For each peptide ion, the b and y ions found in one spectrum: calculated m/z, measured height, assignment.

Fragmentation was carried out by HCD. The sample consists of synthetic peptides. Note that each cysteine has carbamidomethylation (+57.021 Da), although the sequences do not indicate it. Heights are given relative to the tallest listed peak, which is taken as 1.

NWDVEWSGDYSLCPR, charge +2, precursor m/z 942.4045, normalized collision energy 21
175.119/0.030 (y1)
272.172/0.460 (y2)
301.130/0.590 (b2)
416.156/0.490 (b3)
432.202/0.580 (y3)
515.225/0.460 (b4)
545.286/0.130 (y4)
632.318/0.340 (y5)
644.267/0.570 (b5)
795.382/0.230 (y6)
830.347/0.360 (b6)
885.383/0.040 (y14++)
910.409/0.160 (y7)
917.379/0.280 (b7)
967.430/0.680 (y8)
1054.462/1.000 (y9)
1089.427/0.040 (b9)
1240.542/0.760 (y10)
1252.491/0.120 (b10)
1339.523/0.030 (b11)
1369.584/0.590 (y11)
1452.607/0.100 (b12)
1583.679/0.200 (y13)

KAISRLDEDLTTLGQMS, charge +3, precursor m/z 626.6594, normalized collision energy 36
106.050/0.389 (y1)
200.139/0.069 (b2)
237.090/0.986 (y2)
313.223/0.042 (b3)
365.149/0.042 (y3)
392.737/0.056 (b7++)
422.170/0.028 (y4)
457.259/0.056 (b8++)
514.772/0.472 (b9++)
571.314/0.556 (b10++)
621.838/0.584 (b11++)
672.362/1.000 (b12++)
728.904/0.361 (b13++)
757.415/0.250 (b14++)
784.468/0.097 (b7)
821.444/0.208 (b15++)
913.510/0.056 (b8)
1028.537/0.153 (b9)
1141.621/0.083 (b10)
1242.669/0.056 (b11)
1343.717/0.042 (b12)

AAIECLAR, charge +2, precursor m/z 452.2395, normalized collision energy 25
143.081/0.170 (b2)
175.119/0.040 (y1)
246.156/0.070 (y2)
256.166/0.110 (b3)
260.139/0.010 (y4++)
324.660/0.020 (y5++)
359.240/0.070 (y3)
381.202/0.430 (y6++)
385.208/0.030 (b4)
416.721/0.050 (y7++)
519.271/0.510 (y4)
648.313/1.000 (y5)
761.397/0.510 (y6)
832.435/0.060 (y7)

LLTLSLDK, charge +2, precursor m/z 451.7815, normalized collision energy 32
147.113/0.170 (y1)
227.175/0.280 (b2)
262.140/0.310 (y2)
328.223/0.040 (b3)
375.224/0.160 (y3)
462.256/0.440 (y4)
575.340/0.180 (y5)
676.388/1.000 (y6)
789.472/0.220 (y7)

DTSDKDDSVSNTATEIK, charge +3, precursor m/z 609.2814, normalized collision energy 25
147.113/0.090 (y1)
217.082/0.190 (b2)
260.197/0.150 (y2)
331.690/0.030 (y6++)
388.711/0.060 (y7++)
389.239/0.040 (y3)
419.141/0.010 (b4)
432.227/0.190 (y8++)
432.665/0.100 (b8++)
481.761/0.050 (y9++)
482.199/0.070 (b9++)
490.287/0.210 (y4)
525.715/0.190 (b10++)
547.236/0.020 (b5)
561.324/0.470 (y5)
633.260/0.230 (b12++)
662.263/0.020 (b6)
662.372/0.390 (y6)
704.352/0.020 (y13++)
761.865/0.040 (y14++)
776.415/0.430 (y7)
777.290/0.060 (b7)
783.824/0.010 (b15++)
805.381/0.380 (y15++)
863.447/1.000 (y8)
864.322/0.830 (b8)
962.515/0.030 (y9)
963.390/0.400 (b9)
1050.422/0.080 (b10)
1164.465/0.030 (b11)

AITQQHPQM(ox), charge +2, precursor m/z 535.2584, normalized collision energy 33
166.053/0.180 (y1)
185.128/0.450 (b2)
286.176/0.080 (b3)
294.112/0.060 (y2)
391.165/0.810 (y3)
443.198/0.140 (y7++)
528.224/0.190 (y4)
656.282/0.200 (y5)
679.352/0.060 (b6)
784.341/0.180 (y6)
885.388/1.000 (y7)

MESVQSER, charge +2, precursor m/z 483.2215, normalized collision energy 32
175.119/0.150 (y1)
261.090/0.280 (b2)
348.122/0.080 (b3)
391.194/0.160 (y3)
519.252/0.290 (y4)
618.321/0.170 (y5)
705.353/1.000 (y6)
834.395/0.380 (y7)